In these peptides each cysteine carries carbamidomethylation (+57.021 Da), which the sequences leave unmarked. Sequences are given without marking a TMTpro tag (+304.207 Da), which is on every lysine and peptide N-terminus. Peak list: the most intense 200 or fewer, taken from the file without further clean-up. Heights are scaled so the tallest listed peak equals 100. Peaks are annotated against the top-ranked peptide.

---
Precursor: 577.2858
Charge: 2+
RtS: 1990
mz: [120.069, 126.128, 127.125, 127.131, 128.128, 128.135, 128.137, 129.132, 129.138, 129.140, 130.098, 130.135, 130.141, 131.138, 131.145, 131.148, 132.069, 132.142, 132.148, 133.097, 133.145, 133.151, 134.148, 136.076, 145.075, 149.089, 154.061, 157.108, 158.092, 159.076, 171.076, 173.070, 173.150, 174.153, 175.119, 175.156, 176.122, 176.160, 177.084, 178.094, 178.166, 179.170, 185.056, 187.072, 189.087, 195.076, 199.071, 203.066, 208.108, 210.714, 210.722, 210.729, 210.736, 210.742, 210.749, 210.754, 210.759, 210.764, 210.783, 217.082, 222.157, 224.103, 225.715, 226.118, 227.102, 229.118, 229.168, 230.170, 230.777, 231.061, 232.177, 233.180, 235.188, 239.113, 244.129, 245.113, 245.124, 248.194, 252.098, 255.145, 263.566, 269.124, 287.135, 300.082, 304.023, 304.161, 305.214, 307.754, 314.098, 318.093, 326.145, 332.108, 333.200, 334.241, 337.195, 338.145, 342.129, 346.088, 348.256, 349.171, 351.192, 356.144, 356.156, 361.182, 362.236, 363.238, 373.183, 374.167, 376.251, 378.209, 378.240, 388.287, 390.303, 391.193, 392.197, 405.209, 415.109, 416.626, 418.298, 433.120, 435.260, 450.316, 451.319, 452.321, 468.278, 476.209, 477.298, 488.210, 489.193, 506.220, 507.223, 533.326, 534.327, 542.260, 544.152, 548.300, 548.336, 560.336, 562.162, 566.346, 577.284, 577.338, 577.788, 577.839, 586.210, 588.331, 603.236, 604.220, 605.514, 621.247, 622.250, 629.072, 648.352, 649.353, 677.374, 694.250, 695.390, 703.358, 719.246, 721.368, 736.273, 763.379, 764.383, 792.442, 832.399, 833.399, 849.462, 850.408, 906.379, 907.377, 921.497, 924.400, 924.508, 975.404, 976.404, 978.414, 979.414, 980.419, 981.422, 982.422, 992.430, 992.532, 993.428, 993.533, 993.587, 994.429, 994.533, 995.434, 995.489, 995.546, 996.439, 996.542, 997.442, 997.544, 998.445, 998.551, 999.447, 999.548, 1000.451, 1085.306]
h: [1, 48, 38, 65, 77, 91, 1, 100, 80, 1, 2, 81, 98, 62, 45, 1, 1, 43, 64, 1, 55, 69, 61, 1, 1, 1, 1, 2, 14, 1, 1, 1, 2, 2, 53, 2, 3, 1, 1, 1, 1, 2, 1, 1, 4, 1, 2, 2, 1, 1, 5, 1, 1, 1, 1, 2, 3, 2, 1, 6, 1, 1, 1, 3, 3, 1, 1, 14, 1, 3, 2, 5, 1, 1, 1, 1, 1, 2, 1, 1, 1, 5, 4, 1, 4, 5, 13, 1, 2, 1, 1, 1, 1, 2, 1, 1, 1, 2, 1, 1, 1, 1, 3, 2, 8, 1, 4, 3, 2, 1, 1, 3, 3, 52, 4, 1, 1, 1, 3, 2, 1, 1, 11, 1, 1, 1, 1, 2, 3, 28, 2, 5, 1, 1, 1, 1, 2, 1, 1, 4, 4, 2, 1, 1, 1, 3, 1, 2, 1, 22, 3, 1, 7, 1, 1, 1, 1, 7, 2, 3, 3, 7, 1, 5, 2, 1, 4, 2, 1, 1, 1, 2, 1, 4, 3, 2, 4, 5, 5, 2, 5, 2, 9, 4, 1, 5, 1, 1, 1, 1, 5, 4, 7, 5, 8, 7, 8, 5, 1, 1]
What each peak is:
- y1 +R, 175.119
- y2 +E, 304.161
- y3 +S, 391.193
- y4 +D, 506.220
- y5 +D, 621.247
- y6 +D, 736.273
- b1 +L, 418.298
- b2 +D, 533.326
- b3 +D, 648.352
- b4 +D, 763.379
- b5 +S, 850.408
- y1-H2O, 157.108
- y1-NH3, 158.092
- y2-NH3, 287.135
- y3-H2O, 373.183
- y3-NH3, 374.167
- y4-H2O, 488.210
- y4-NH3, 489.193
- y5-H2O, 603.236
- y5-NH3, 604.220
- y6-NH3, 719.246
- b5-H2O, 832.399
- a1, 390.303
- prec++, 577.284
- DS-H2O internal, 185.056
- SE-CO internal, 189.087
- SE-H2O internal, 199.071
- DS internal, 203.066
- SE internal, 217.082
- DD internal, 231.061
- DDS-H2O internal, 300.082
- DSE-H2O internal, 314.098
- DDS internal, 318.093
- DSE internal, 332.108
- DDD internal, 346.088
- DDDS internal, 433.120
- intact tag, 305.214
- reporter ion, 126.128
- reporter ion, 127.125
- reporter ion, 127.131
- reporter ion, 128.128
- reporter ion, 128.135
- reporter ion, 128.137
- reporter ion, 129.132
- reporter ion, 129.138
- reporter ion, 129.140
- reporter ion, 130.135
- reporter ion, 130.141
- reporter ion, 131.138
- reporter ion, 131.145
- reporter ion, 131.148
- reporter ion, 132.142
- reporter ion, 132.148
- reporter ion, 133.145
- reporter ion, 133.151
- reporter ion, 134.148
- y1 isotope, 176.122
- y3 isotope, 392.197
- y4 isotope, 507.223
- b2 isotope, 534.327
- prec++ isotope, 577.788
- y5 isotope, 622.250
- b3 isotope, 649.353
- b4 isotope, 764.383
- b5-H2O isotope, 833.399
Candidate: LDDDSER [99%]
Modified residues: only the fixed ones | Formula: C40[13C]7H77N11[15N]2O20 | Monoisotopic mass: 1152.5583 Da | Share of listed intensity explained: 82% | Bond coverage: 6 of 6 | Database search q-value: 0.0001 | Order not shown by the fragments: none

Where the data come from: This one is from Rattus norvegicus. The sample: strain: Wistar (RjHan:WI), male; material: liver; fraction: 2. The digesting enzyme was trypsin. Data were collected with HCD fragmentation on Q Exactive HF.